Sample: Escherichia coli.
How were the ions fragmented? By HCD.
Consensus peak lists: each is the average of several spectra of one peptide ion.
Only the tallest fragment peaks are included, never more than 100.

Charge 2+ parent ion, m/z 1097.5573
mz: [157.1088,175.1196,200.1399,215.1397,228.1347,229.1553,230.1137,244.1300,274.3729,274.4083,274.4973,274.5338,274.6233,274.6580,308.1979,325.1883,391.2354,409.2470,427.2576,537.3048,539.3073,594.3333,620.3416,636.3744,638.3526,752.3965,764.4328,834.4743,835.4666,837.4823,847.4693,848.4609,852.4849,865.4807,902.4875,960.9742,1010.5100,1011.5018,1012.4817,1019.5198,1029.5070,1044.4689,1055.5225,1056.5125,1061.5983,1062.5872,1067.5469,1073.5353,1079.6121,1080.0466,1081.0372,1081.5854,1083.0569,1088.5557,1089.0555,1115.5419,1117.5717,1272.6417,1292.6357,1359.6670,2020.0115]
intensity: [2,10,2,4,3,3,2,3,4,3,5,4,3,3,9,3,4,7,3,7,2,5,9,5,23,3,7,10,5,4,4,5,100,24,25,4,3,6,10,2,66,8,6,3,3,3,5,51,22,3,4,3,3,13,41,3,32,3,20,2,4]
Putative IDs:
- RSVMTLFSGPTDIYSHQVR (confidence 0.90)
PTMs: none; Monoisotopic mass: 2193.1001 Da; Intensity explained: 21%; Protein match: Stringent starvation protein A (sspA, P0ACA3); Location: 8-26; Taxon: Escherichia coli; Order not fixed by the main ion series: S2-F7, G9-D12, I13-S15, H16-Q17
Peak assignments: 157.1088 -> y1-H2O, 175.1196 -> y1, 539.3073 -> y4, 835.4666 -> b7, 902.4875 -> y7, 960.9742 -> b17++, 1010.5100 -> b18++, 1019.5198 -> y18++, 1088.5557 -> precursor-H2O++, 1089.0555 -> precursor-NH3++, 1272.6417 -> y11, 1292.6357 -> b12, 1359.6670 -> y12, 2020.0115 -> b18